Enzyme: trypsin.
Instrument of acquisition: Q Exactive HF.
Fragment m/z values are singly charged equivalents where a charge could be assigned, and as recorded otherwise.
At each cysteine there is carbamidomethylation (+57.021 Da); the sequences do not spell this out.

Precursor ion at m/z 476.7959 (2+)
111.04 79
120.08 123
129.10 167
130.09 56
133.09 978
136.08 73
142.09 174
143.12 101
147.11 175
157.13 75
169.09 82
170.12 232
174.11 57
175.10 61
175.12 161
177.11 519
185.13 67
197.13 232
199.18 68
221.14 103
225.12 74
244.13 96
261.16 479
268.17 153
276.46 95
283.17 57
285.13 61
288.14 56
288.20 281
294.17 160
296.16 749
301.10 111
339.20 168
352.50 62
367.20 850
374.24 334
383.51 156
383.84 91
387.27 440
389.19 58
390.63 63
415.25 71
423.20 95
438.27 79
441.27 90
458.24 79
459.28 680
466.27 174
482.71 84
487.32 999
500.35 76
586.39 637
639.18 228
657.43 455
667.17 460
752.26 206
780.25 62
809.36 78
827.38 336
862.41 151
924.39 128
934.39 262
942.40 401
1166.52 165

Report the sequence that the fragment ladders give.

Precursor m/z = 476.7959, charge = 2+, neutral mass = 951.577 Da.

y-ion ladder, read starting at the C-terminus, from H2O plus a proton (19.018):
y1 147.11: +128.09 = K
y2 261.16: +114.05 = N
y3 374.24: +113.08 = L/I
y4 487.32: +113.08 = L/I
y5 586.39: +99.07 = V
y6 657.43: +71.04 = A
Interval from the last y ion to the full peptide (MH+): 295.15 = an unread stretch

Starting from a proton (1.007), the b series reads from the N-terminus:
b? 296.16: +295.15 = an unread stretch
b? 367.20: +71.04 = A
b? 466.27: +99.07 = V

These steps get as far as <295.15>AVLLNK, leaving the gaps open. L is written for L/I.

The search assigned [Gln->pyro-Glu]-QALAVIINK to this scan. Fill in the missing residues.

[Gln->pyro-Glu]-QAL accounts for the 295.15 gap (calc. 295.153).
The whole peptide comes to 951.575 Da, against 951.577 measured.

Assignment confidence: confident
Interpreted peaks:
- 129.10: y1-18
- 130.09: y1-17
- 147.11: y1
- 244.13: y2-17
- 261.16: y2
- 268.17: a3
- 296.16: b3
- 339.20: a4
- 367.20: b4
- 374.24: y3
- 438.27: a5
- 466.27: b5
- 487.32: y4
- 586.39: y5
- 657.43: y6